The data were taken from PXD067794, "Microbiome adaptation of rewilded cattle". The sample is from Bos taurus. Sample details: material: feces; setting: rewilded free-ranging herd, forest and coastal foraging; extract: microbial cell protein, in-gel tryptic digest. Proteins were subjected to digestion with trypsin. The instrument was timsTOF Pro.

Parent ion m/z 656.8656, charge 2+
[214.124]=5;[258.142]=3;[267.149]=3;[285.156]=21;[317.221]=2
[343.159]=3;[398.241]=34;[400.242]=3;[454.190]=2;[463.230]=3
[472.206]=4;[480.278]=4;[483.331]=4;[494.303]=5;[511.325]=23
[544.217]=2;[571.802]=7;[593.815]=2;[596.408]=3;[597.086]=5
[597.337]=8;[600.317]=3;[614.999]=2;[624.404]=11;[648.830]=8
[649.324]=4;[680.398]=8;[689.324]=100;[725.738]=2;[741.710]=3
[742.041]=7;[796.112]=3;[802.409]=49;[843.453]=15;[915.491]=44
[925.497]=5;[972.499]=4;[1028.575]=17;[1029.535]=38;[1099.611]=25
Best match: NVAILIPENW[Oxidation]K
Assignment confidence: 70%
Measured neutral mass: 1311.717 Da
Annotated peaks:
y3	463.23
y5	689.32
y6	802.41
y7	915.49
y8	1028.58
y9	1099.61
b3	285.16
b4	398.24
b5	511.33
b6	624.40
b3-H2O	267.15
b5-NH3	494.30
a5	483.33
a6	596.41